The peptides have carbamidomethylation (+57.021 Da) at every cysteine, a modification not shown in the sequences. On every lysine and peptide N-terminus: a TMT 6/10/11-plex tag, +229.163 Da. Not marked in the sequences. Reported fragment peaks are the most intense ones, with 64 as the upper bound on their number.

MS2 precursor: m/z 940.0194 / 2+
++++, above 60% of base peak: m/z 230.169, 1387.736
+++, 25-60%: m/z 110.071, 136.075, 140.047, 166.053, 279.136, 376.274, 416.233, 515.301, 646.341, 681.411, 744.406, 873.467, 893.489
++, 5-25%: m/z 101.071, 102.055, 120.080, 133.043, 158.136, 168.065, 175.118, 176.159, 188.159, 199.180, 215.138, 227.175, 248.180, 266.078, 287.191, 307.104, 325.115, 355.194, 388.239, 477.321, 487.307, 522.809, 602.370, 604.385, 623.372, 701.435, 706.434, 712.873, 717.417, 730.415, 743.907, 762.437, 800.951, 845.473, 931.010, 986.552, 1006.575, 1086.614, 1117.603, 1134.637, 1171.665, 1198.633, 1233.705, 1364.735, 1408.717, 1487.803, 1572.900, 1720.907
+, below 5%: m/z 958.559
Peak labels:
y1 376.274
y2 477.321
y4 681.411
y6 893.489
y7 1006.575
y8 1134.637
y9 1233.705
y10 1364.735
b1 287.191
b2 416.233
b3 515.301
b4 646.341
b6 873.467
b7 986.552
b9 1198.633
y8-17 1117.603
a2 388.239
a3 487.307
a6 845.473
a7 958.559
p-18^2+ 931.010
imm(Q) 101.071
imm(E) 102.055
imm(F) 120.080
intact tag 230.169
Possible sequences: {"GEVMVQLPDGFTK": 0.99}
PTMs: only the fixed ones; Chemical formula: C79[13C]8H141N17[15N]2O24S; Calculated mass: 1878.0327 Da; Matched intensity: 46%; Bonds covered: 10 of 12; Neutral mass: 1878.024 Da; Residues whose order the peaks leave open: P8-D9, G10-F11

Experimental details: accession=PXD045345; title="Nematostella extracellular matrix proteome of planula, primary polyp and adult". This sample is of Nematostella vectensis origin. Sample conditions: material: decellularized mesoglea (extracellular matrix). Digestion protease: trypsin. MS instrument: Q Exactive.